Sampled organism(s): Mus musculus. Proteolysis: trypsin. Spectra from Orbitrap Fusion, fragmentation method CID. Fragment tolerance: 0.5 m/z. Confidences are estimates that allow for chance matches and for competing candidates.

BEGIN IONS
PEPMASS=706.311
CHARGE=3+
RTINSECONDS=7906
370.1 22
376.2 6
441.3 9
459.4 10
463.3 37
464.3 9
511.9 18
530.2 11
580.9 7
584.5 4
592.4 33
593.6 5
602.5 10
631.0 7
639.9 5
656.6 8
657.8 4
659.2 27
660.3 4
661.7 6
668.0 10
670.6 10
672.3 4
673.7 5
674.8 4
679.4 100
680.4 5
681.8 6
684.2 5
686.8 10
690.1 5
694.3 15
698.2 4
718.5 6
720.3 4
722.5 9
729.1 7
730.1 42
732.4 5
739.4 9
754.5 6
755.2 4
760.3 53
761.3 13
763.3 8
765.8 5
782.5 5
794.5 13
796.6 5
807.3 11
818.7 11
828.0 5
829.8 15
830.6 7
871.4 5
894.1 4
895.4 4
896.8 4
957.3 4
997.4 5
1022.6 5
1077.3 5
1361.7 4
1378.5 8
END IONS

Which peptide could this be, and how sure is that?
(ac)-AESEAETPGT(ph)PGEFESK(tmt) (high)

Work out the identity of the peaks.
370.1 y4++
376.2 y1
463.3 y2
464.3 y2 isotope
511.9 y7++
530.2 b5
592.4 y3
602.5 y8++
631.0 y9++
659.2 b6
660.3 b6 isotope
679.4 y10++
722.5 y4-NH3
730.1 y11++
739.4 y4
760.3 b7
761.3 b7 isotope
763.3 b14++
794.5 y12++
818.7 b15-H2O++
828.0 b15++
829.8 y13++
871.4 b16++
997.4 b10-H3PO4
1022.6 y7
1077.3 b10-H2O
1378.5 b13